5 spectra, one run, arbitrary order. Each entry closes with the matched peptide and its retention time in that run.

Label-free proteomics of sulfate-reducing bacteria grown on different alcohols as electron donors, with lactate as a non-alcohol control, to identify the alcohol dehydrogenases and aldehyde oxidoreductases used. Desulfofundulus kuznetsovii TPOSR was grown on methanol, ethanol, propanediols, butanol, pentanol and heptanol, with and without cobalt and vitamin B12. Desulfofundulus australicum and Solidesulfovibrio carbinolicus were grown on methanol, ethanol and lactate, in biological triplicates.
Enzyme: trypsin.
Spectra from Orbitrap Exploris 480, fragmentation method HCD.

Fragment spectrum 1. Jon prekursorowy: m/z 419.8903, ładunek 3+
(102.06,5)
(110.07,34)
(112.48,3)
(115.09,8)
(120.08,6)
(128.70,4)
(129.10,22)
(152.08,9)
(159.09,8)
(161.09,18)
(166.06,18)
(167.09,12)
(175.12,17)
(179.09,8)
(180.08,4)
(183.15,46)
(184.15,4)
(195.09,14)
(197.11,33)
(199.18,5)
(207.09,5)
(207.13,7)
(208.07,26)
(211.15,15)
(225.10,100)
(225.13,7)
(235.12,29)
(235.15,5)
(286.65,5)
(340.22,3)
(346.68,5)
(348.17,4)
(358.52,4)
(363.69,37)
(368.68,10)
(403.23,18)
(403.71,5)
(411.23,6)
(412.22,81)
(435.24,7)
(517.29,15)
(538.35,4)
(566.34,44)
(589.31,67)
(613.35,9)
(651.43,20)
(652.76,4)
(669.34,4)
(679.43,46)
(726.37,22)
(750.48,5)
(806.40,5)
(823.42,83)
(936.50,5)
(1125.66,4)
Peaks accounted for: 102.06 (Imm-E), 110.07 (Imm-H), 159.09 (Imm-W), 175.12 (y1), 183.15 (int(PL-CO)), 197.11 (a2), 207.09 (b2-H2O), 207.13 (int(HP-CO)), 211.15 (int(PL)), 225.10 (b2), 235.12 (int(HP)), 286.65 (y4-NH3²⁺), 363.69 (y5²⁺), 403.23 (y3), 412.22 (y6²⁺), 435.24 (b4), 517.29 (y8²⁺), 589.31 (y4), 669.34 (b6), 726.37 (y5), 806.40 (y6-NH3), 823.42 (y6)
Best candidate: SHPLPHWVER (0.99)
Elution time: 14.3 minutes

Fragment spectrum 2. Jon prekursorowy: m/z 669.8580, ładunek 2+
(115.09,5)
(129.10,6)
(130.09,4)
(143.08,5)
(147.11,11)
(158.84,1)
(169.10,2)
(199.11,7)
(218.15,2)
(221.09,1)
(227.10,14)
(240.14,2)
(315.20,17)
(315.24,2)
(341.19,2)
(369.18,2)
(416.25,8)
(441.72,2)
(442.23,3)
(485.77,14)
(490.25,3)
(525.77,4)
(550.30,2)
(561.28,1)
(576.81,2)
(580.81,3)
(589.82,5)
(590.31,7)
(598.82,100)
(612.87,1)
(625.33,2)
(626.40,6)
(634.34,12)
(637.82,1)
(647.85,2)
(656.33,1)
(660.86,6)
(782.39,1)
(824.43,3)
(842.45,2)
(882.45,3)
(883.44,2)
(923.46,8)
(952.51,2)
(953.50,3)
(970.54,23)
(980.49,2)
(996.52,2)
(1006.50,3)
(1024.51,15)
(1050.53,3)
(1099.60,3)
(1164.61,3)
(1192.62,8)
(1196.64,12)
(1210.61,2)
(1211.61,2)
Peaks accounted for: 115.09 (a2), 129.10 (y1-H2O), 130.09 (y1-NH3), 143.08 (b2), 147.11 (y1), 169.10 (int(AP)), 199.11 (int(PT)), 218.15 (y2), 227.10 (int(PE)), 240.14 (b3), 315.20 (y3), 341.19 (a4), 369.18 (b4), 416.25 (y4), 485.77 (y9²⁺), 550.30 (y10²⁺), 561.28 (b11²⁺), 589.82 (y11-H2O²⁺), 590.31 (y11-NH3²⁺), 598.82 (y11²⁺), 625.33 (y12-H2O²⁺), 634.34 (y12²⁺), 660.86 (p-H2O²⁺), 923.46 (b9), 953.50 (y9-NH3), 970.54 (y9), 996.52 (a10), 1006.50 (b10-H2O), 1024.51 (b10), 1164.61 (a12), 1192.62 (b12), 1196.64 (y11)
Best candidate: AAPEPTRAETPAK (0.99)
Elution time: 6.5 minutes

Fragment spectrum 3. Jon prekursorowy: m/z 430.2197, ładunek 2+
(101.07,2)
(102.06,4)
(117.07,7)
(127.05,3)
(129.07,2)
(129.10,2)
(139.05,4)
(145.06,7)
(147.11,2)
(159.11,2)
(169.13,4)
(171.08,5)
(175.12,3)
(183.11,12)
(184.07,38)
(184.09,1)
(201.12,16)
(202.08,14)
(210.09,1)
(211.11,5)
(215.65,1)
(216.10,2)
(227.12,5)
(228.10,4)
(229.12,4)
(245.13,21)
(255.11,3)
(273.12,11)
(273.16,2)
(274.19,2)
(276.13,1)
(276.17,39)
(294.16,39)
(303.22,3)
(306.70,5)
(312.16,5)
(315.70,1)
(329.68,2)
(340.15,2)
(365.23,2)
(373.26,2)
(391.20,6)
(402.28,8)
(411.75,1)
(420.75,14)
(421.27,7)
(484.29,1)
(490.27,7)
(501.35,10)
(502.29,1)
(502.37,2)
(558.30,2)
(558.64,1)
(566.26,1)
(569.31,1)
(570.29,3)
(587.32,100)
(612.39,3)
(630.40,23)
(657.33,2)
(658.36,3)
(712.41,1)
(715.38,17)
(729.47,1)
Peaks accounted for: 101.07 (int(GA-CO)), 117.07 (a2), 127.05 (b2-H2O), 129.07 (int(GA)), 145.06 (b2), 175.12 (y1), 184.07 (b3-H2O), 202.08 (b3), 216.10 (int(SGA)), 245.13 (a4), 255.11 (b4-H2O), 273.12 (b4), 276.17 (y2), 294.16 (y5²⁺), 312.16 (int(PVD)), 329.68 (y6²⁺), 391.20 (y3), 490.27 (y4), 566.26 (b7-H2O), 569.31 (y5-H2O), 570.29 (y5-NH3), 587.32 (y5), 658.36 (y6), 715.38 (y7)
Best candidate: GSGAPVDTR (0.99)
Likely interfering peptide: EVEVVRK (2+, m/z 429.76): 147.11 (y1), 229.12 (b2), 303.22 (y2), 402.28 (y3), 501.35 (y4), 630.40 (y5), 712.41 (b6), 729.47 (y6)
Elution time: 6.3 minutes

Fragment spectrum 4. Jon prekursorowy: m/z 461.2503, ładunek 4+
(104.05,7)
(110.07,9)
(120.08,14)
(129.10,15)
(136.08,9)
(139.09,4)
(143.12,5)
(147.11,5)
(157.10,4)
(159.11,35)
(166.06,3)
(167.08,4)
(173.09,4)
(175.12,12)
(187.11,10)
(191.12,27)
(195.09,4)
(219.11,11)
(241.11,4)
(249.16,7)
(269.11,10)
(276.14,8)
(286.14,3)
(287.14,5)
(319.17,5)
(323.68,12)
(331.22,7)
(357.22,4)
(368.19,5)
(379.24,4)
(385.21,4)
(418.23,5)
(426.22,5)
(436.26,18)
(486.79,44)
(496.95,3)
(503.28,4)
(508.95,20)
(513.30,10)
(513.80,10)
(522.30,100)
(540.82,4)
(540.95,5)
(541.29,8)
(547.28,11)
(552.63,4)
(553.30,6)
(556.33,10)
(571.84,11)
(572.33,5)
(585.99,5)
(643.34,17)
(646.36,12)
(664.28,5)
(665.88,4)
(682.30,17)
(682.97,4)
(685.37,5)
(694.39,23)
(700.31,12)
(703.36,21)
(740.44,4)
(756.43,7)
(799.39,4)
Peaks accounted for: 104.05 (Imm-M), 110.07 (Imm-H), 159.11 (a2), 173.09 (int(AT)), 175.12 (y1), 187.11 (b2), 195.09 (int(HG)), 241.11 (int(MH-CO)), 269.11 (int(MH)), 287.14 (int(ATN)), 331.22 (y2), 379.24 (y6²⁺), 436.26 (y7²⁺), 486.79 (y8²⁺), 508.95 (y14³⁺), 513.30 (y9-H2O²⁺), 513.80 (y9-H2O²⁺ iso1), 522.30 (y9²⁺), 552.63 (y15³⁺), 556.33 (y4-NH3), 571.84 (y10²⁺), 665.88 (y12²⁺), 682.30 (b7-H2O), 694.39 (y13²⁺), 700.31 (b7), 740.44 (y6-NH3)
Best candidate: SVMHGSTVATNALLERR (0.99)
Elution time: 17.9 minutes

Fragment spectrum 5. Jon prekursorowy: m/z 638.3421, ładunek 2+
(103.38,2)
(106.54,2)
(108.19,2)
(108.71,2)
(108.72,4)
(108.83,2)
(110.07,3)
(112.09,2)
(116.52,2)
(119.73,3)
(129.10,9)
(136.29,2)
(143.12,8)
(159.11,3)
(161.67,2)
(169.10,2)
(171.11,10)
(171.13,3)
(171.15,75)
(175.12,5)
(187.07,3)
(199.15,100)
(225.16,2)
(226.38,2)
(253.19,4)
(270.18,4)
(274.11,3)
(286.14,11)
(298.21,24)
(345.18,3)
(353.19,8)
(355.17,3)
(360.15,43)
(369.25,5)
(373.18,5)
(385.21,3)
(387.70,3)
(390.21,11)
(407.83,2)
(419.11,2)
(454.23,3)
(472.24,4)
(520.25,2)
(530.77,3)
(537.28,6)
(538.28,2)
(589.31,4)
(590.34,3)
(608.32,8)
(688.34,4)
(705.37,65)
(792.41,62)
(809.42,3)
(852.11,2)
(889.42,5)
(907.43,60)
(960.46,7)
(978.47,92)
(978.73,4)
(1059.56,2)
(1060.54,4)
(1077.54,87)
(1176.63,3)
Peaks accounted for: 112.09 (Imm-R-NH3), 143.12 (int(VA-CO)), 169.10 (int(PA)), 171.11 (int(VA)), 171.15 (a2), 175.12 (y1), 187.07 (int(AD)), 199.15 (b2), 270.18 (int(VVA)), 274.11 (int(ADS)), 286.14 (int(VAD)), 298.21 (b3), 353.19 (y7²⁺), 369.25 (b4), 373.18 (int(VADS)), 385.21 (int(VVAD)), 387.70 (y8-H2O²⁺), 390.21 (y4), 520.25 (y5-NH3), 537.28 (y5), 608.32 (y6), 688.34 (y7-NH3), 705.37 (y7), 792.41 (y8), 889.42 (y9-H2O), 907.43 (y9), 960.46 (y10-H2O), 978.47 (y10), 1077.54 (y11)
Best candidate: VVVADSPAFGTGR (0.99)
Elution time: 20.2 minutes